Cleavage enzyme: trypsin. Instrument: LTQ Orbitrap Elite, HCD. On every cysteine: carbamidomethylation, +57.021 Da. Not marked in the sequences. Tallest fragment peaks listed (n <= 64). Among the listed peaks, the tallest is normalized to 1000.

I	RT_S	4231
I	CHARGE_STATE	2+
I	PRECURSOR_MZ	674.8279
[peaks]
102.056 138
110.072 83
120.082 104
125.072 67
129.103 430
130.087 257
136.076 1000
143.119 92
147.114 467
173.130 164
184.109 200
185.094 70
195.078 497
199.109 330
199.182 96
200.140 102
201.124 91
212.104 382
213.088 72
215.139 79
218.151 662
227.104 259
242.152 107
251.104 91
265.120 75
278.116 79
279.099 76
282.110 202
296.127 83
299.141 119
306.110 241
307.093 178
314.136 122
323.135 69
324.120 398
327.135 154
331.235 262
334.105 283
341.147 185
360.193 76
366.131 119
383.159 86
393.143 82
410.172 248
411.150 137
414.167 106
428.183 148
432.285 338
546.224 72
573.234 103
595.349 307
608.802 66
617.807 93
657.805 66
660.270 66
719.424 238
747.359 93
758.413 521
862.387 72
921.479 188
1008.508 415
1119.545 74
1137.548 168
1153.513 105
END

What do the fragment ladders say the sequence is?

The precursor is at m/z 674.8279, its charge is 2+, and its neutral mass is 1347.641 Da.

For the y series, read from the C-terminus and start from water plus a proton (19.018):
y1 147.114: +128.096 = K
y2 218.151: +71.037 = A
y3 331.235: +113.084 = L/I
y4 432.285: +101.050 = T
y5 595.349: +163.064 = Y
y6 758.413: +163.064 = Y
y7 921.479: +163.066 = Y
y8 1008.508: +87.029 = S
y9 1137.548: +129.040 = E
Subtract the last y ion from the whole peptide (MH+): 211.10 = a gap (could be N + P, in either order)

From the N-terminus, the b series, with one proton (1.007) as its origin:
b2 212.104: +211.097 = a gap (could be N + P, in either order)
b3 341.147: +129.043 = E
b4 428.183: +87.036 = S

Result: [211.097]ESYYYTLAK, incomplete where a mass is shown. Mass does not tell L from I, so L stands for either.

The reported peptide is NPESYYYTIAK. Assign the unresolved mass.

211.097 = NP (calculated 211.096)
Whole peptide: calculated 1347.635 Da, measured 1347.641.

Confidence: 0.99
Explained peaks:
y1 147.114
y2 218.151
y3 331.235
y4 432.285
y5 595.349
y6 758.413
y7 921.479
y8 1008.508
y9 1137.548
y10^2 617.807
b2 212.104
b3 341.147
b4 428.183
y1-H2O 129.103
y1-NH3 130.087
y2-H2O 200.140
y2-NH3 201.124
y9-H2O 1119.545
y10-H2O^2 608.802
b2-NH3 195.078
b3-H2O 323.135
b3-NH3 324.120
b4-H2O 410.172
b4-NH3 411.150
b5-H2O 573.234
a2 184.109
PE-CO internal 199.109
TI internal 215.139
PE internal 227.104
SY internal 251.104
YT internal 265.120
PES-H2O internal 296.127
YY-CO internal 299.141
PES internal 314.136
YY internal 327.135
SYY internal 414.167
imm(E) 102.056
imm(Y) 136.076